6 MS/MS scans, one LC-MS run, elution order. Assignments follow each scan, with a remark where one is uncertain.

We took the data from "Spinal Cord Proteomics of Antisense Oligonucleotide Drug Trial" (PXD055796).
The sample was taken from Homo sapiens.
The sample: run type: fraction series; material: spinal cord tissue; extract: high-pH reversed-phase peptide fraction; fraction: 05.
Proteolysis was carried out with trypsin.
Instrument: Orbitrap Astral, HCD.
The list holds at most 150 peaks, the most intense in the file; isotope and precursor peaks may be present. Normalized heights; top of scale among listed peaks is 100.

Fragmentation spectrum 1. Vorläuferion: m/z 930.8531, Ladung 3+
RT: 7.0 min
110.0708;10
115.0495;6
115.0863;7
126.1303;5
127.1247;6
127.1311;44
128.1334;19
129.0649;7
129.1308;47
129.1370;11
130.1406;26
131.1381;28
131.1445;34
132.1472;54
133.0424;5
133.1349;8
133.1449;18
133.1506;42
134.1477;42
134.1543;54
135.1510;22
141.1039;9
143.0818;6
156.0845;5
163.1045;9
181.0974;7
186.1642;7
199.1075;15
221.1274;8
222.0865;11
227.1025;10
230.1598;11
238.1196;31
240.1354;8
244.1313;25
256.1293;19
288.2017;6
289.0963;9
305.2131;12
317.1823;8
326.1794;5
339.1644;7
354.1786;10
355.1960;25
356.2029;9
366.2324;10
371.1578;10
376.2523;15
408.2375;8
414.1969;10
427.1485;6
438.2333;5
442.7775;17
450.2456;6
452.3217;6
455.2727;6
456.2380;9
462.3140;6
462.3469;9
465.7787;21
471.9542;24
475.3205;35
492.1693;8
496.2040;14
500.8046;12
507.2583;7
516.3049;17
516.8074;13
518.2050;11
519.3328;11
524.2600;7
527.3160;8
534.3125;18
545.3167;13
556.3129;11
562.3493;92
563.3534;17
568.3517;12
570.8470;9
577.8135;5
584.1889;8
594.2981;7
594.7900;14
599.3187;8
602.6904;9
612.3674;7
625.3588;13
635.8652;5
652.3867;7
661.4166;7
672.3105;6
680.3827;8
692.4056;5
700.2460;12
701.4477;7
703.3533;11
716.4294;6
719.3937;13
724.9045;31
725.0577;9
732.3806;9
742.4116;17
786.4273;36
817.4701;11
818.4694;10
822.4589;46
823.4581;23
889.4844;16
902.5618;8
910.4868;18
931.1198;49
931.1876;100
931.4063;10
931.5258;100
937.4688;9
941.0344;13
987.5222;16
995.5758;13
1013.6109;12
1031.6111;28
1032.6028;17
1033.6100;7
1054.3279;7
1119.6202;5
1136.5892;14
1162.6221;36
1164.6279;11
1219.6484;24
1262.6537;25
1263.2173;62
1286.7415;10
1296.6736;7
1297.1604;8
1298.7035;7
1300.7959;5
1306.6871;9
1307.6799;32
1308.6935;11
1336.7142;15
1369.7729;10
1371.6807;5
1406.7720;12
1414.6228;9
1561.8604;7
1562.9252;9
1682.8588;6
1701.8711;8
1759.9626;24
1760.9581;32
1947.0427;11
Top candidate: [+304.2071]-AVSPGTLTPTGVVSGPAATPTAQHLR (0.90)
Bond coverage: 13 of 25
Species: Homo sapiens
Neutral mass: 2789.537 Da
Termini: one end was not made by the enzyme
Peak identities: y2 (288.20), y7 (822.46), y11 (1162.62), y12 (1219.65), y13 (1306.69), y16 (1561.86), y18 (1759.96), b1 (376.25), b2 (475.32), b3 (562.35), b5 (716.43), b6 (817.47), b8 (1031.61), b11 (1286.74), y3-NH3 (408.24), b8-H2O (1013.61), internal PGT-H2O (238.12), internal PAA (240.14), internal VSG (244.13), internal PGT (256.13), internal PTGV (355.20), internal PAATP (438.23), internal AQHL (450.25), Imm-H (110.07), cleaved tag (305.21), reporter ion (126.13), reporter ion (127.12), reporter ion (127.13), reporter ion (128.13), reporter ion (129.13), reporter ion (129.14), reporter ion (130.14), reporter ion (131.14), reporter ion (131.14), reporter ion (132.15), reporter ion (133.14), reporter ion (133.15), reporter ion (134.15), reporter ion (134.15), reporter ion (135.15), internal PTGV iso1 (356.20), b3 iso1 (563.35), b6 iso1 (818.47), y7 iso1 (823.46), y18 iso1 (1760.96)

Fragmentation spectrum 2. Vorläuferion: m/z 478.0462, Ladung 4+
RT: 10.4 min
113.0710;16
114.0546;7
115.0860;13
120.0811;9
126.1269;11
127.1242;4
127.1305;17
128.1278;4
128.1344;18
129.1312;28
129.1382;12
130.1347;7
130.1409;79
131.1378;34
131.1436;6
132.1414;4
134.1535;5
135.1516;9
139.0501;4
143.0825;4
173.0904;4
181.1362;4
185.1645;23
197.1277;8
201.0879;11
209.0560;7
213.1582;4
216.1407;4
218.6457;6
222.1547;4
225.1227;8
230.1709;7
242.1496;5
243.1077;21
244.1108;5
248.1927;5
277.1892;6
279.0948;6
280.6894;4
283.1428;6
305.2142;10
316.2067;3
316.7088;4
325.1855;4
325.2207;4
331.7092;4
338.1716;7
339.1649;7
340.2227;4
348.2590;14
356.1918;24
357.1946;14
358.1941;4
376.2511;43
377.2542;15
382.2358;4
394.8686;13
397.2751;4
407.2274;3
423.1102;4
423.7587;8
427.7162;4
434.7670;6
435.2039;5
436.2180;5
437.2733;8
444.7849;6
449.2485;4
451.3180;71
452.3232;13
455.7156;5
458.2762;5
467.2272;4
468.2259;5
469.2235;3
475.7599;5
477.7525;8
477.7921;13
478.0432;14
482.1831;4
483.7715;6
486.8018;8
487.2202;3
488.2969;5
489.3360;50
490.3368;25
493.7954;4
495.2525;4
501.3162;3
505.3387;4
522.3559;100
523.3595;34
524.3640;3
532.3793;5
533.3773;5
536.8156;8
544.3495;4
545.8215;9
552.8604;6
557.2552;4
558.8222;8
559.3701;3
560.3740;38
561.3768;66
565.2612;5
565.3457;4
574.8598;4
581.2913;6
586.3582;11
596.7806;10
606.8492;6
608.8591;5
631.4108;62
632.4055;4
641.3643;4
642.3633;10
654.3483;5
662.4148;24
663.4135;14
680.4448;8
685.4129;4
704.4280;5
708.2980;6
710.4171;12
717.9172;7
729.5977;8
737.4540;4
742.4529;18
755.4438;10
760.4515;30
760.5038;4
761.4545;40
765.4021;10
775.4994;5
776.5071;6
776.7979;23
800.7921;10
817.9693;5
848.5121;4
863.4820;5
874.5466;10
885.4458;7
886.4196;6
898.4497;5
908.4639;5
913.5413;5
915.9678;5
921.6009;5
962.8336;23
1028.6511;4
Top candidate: [+304.2071]-ALAAELN[+0.9840]QLRAK[+304.2071] as its M+2 isotope (0.70); [+304.2071]-ALAAELNQ[+0.9840]LRAK[+304.2071] as its M+2 isotope (0.20)
Species: Homo sapiens
Neutral mass: 1908.156 Da (M+2 peak)
Peak identities under the best match: y1 (451.32), y2 (522.36), b1 (376.25), b2 (489.34), b3 (560.37), b4 (631.41), b5 (760.45), a1 (348.26), a3 (532.38), cleaved tag (305.21), reporter ion (126.13), reporter ion (127.12), reporter ion (127.13), reporter ion (128.13), reporter ion (128.13), reporter ion (129.13), reporter ion (129.14), reporter ion (130.13), reporter ion (130.14), reporter ion (131.14), reporter ion (131.14), reporter ion (132.14), reporter ion (134.15), reporter ion (135.15), b1 iso1 (377.25), y1 iso1 (452.32), b2 iso1 (490.34), y2 iso1 (523.36), y2 iso2 (524.36), b3 iso1 (561.38), b5 iso1 (761.45)

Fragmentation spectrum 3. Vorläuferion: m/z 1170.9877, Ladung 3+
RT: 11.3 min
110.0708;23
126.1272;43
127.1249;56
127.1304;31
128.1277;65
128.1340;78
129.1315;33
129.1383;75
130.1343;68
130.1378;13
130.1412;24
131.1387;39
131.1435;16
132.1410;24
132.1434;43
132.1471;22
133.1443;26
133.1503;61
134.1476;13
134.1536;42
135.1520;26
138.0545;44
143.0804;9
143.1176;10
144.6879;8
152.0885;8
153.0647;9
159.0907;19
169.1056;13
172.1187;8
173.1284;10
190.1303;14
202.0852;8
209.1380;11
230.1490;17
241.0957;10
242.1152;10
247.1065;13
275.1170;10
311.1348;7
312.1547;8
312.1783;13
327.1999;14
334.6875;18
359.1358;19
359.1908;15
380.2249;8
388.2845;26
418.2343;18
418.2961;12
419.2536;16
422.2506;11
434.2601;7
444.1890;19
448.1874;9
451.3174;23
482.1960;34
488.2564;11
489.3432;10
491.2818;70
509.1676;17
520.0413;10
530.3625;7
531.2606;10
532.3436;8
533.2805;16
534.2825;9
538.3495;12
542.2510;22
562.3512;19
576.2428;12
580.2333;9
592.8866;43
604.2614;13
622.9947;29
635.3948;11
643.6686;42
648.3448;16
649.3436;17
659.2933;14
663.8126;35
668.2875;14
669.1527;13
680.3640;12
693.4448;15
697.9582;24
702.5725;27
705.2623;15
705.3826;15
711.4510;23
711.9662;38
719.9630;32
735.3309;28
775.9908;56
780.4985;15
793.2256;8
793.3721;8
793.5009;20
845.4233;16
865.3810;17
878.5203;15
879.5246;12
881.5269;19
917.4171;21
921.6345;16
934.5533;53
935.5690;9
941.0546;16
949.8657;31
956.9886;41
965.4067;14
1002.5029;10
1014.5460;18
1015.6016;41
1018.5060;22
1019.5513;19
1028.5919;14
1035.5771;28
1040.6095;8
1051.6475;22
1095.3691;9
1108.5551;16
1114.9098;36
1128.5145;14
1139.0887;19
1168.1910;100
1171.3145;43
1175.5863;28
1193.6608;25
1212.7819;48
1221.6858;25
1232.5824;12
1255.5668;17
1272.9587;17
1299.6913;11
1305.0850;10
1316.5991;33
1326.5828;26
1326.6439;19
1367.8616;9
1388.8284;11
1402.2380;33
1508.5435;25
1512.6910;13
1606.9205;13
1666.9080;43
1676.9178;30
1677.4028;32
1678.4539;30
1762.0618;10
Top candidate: [+304.2071]-AIK[+304.2071]PGHPLQPDFFLDEYPEAVSK[+304.2071] (0.70)
Neutral mass: 3509.941 Da
Peak identities: y1 (451.32), y2 (538.35), y5²⁺ (419.25), y6 (934.55), b2 (489.34), b3 (921.63), b6 (1212.78), b8²⁺ (711.97), b9²⁺ (775.99), b19²⁺ (1402.24), Imm-H (110.07), reporter ion (126.13), reporter ion (127.12), reporter ion (127.13), reporter ion (128.13), reporter ion (128.13), reporter ion (129.13), reporter ion (129.14), reporter ion (130.13), reporter ion (130.14), reporter ion (130.14), reporter ion (131.14), reporter ion (131.14), reporter ion (132.14), reporter ion (132.14), reporter ion (132.15), reporter ion (133.14), reporter ion (133.15), reporter ion (134.15), reporter ion (134.15), reporter ion (135.15)

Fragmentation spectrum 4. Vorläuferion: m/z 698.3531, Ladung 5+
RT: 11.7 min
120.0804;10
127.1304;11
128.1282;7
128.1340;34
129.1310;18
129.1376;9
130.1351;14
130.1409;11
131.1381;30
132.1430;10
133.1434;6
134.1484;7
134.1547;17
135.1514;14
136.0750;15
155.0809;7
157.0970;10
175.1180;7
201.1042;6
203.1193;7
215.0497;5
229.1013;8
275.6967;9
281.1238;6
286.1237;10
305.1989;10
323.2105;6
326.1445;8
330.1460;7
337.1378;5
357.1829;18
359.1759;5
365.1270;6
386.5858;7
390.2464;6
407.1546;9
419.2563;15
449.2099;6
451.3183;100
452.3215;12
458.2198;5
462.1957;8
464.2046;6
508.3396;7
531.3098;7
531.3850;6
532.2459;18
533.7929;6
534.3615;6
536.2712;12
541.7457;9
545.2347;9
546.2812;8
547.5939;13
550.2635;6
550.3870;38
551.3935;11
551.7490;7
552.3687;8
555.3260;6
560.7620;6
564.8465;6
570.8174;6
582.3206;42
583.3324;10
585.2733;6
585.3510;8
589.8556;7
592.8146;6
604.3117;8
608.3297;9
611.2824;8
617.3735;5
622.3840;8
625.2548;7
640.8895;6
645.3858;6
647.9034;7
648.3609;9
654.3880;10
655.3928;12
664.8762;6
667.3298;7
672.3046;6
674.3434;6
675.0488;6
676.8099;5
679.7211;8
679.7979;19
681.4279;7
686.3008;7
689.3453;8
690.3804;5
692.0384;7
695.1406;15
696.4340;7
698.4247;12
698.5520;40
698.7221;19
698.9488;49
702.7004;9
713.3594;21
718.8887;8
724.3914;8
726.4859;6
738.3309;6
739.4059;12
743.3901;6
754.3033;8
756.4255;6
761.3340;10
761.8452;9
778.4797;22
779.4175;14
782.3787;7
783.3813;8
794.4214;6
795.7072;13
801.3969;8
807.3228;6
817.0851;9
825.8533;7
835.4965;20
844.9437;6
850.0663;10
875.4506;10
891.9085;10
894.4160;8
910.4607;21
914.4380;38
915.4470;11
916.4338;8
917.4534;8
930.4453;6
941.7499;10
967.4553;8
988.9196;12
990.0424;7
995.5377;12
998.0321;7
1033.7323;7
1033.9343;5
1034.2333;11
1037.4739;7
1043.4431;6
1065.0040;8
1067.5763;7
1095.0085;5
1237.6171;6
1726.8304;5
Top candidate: [+304.2071]-NYMSNPSYN[+0.9840]YEIVNRASLAC[+57.0215]GPMVK[+304.2071] (0.45); [+304.2071]-NYMSNPSYNYEIVN[+0.9840]RASLAC[+57.0215]GPMVK[+304.2071] (0.40); [+304.2071]-NYMSNPSYNYEIVNRASLAC[+57.0215]GPMVK[+304.2071] as its M+1 isotope (0.05)
The extra dalton could be deamidation or an isotope peak.
Species: Homo sapiens
Neutral mass: 3486.729 Da
Peak identities under the best match: y1 (451.32), y2 (550.39), y2²⁺ (275.70), y3 (681.43), y4 (778.48), y5 (835.50), y6 (995.54), y7²⁺ (533.79), b1 (419.26), b2 (582.32), b3 (713.36), b5 (914.44), b4-H2O (782.38), internal GPM (286.12), internal NPSY (462.20), Imm-Y (136.08), reporter ion (127.13), reporter ion (128.13), reporter ion (128.13), reporter ion (129.13), reporter ion (129.14), reporter ion (130.14), reporter ion (130.14), reporter ion (131.14), reporter ion (132.14), reporter ion (133.14), reporter ion (134.15), reporter ion (134.15), reporter ion (135.15), y1 iso1 (452.32), y2 iso1 (551.39), b5 iso1 (915.45)

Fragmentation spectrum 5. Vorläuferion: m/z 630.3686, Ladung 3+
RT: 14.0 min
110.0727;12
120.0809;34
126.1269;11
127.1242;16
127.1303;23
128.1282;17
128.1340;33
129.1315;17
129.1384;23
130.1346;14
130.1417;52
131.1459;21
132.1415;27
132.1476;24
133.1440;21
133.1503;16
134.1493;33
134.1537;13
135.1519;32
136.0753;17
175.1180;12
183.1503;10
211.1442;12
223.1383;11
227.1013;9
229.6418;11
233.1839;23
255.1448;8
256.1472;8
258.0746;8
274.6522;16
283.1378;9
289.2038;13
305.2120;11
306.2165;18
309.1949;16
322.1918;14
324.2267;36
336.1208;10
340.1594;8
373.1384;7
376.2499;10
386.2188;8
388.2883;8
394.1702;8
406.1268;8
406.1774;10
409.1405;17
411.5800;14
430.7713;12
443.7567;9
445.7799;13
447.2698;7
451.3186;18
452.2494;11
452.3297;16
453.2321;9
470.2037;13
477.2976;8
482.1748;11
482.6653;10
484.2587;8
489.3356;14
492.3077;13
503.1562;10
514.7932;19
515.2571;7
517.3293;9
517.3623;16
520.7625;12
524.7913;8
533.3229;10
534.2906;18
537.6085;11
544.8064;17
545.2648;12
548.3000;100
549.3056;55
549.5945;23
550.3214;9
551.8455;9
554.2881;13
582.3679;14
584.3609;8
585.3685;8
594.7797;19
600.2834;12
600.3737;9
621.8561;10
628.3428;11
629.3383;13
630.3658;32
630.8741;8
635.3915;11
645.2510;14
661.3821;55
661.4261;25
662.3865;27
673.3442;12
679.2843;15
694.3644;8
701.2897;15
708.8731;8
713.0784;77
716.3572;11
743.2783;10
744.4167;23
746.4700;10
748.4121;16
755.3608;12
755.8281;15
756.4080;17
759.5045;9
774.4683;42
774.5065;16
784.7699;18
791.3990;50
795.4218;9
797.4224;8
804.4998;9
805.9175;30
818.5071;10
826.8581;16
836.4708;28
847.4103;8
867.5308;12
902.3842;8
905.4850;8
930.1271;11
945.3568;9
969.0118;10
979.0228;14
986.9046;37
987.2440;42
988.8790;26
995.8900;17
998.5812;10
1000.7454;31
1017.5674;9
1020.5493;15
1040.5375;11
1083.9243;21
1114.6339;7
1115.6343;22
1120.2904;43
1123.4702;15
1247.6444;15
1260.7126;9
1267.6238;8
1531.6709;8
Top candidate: [+304.2071]-NELIPLIYLENPR as its M+1 isotope (0.99)
Bond coverage: 9 of 12
Species: Homo sapiens
Neutral mass: 1888.084 Da (M+1 peak)
Peak identities: y1 (175.12), y3 (386.22), y4 (515.26), y5 (628.34), y6 (791.40), y8 (1017.57), y9 (1114.63), b2 (548.30), b3 (661.38), b4 (774.47), y2-NH3 (255.14), a4 (746.47), Imm-Y (136.08), cleaved tag (305.21), reporter ion (126.13), reporter ion (127.12), reporter ion (127.13), reporter ion (128.13), reporter ion (128.13), reporter ion (129.13), reporter ion (129.14), reporter ion (130.13), reporter ion (130.14), reporter ion (131.15), reporter ion (132.14), reporter ion (132.15), reporter ion (133.14), reporter ion (133.15), reporter ion (134.15), reporter ion (134.15), reporter ion (135.15), b2 iso1 (549.31), b3 iso1 (662.39), y9 iso1 (1115.63)

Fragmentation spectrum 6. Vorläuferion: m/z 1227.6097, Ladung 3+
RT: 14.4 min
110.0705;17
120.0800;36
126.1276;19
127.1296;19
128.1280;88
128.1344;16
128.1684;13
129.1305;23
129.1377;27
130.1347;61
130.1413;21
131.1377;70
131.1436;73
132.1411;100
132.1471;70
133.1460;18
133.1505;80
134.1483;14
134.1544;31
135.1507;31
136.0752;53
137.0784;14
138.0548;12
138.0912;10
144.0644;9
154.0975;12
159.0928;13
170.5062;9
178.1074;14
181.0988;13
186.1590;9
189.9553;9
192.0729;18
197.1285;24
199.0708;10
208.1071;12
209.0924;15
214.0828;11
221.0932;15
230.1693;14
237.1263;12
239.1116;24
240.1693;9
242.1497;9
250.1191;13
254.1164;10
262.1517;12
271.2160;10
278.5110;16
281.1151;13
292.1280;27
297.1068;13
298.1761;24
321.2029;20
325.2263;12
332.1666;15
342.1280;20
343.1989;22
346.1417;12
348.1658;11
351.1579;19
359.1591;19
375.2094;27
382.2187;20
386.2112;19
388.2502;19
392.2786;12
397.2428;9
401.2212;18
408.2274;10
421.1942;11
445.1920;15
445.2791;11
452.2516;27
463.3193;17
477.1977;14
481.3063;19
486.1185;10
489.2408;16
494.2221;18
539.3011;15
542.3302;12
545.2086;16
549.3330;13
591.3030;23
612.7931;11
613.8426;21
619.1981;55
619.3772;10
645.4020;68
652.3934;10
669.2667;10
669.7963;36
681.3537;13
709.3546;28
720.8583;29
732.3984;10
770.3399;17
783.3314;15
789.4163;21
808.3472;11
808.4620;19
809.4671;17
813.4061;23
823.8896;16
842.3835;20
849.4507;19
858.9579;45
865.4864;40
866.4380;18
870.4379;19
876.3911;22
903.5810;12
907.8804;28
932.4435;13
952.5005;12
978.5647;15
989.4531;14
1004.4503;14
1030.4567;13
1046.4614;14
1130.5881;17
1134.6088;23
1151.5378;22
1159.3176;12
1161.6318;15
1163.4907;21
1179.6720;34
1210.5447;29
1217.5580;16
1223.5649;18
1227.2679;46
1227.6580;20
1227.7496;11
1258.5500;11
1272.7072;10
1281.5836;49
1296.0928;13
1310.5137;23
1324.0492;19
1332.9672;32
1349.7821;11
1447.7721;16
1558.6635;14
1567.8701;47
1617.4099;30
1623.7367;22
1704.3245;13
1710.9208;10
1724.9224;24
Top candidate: [+304.2071]-M[+15.9949]TQC[+57.0215]YFEGGYQETPVYLLAELGYGHK[+304.2071] as its M+2 isotope (0.90)
Bond coverage: 9 of 25
Species: Homo sapiens
Neutral mass: 3679.807 Da (M+2 peak)
Peak identities: y3 (645.40), y4 (808.46), y5 (865.49), y6 (978.56), y11 (1567.87), b1 (452.25), b3 (681.35), b5 (1004.45), b6 (1151.54), y8-NH3 (1161.63), y17-NH3²⁺ (1134.61), Imm-H (110.07), Imm-F (120.08), Imm-Y (136.08), reporter ion (126.13), reporter ion (127.13), reporter ion (128.13), reporter ion (128.13), reporter ion (129.13), reporter ion (129.14), reporter ion (130.13), reporter ion (130.14), reporter ion (131.14), reporter ion (131.14), reporter ion (132.14), reporter ion (132.15), reporter ion (133.15), reporter ion (133.15), reporter ion (134.15), reporter ion (134.15), reporter ion (135.15), Imm-Y iso1 (137.08), y4 iso1 (809.47)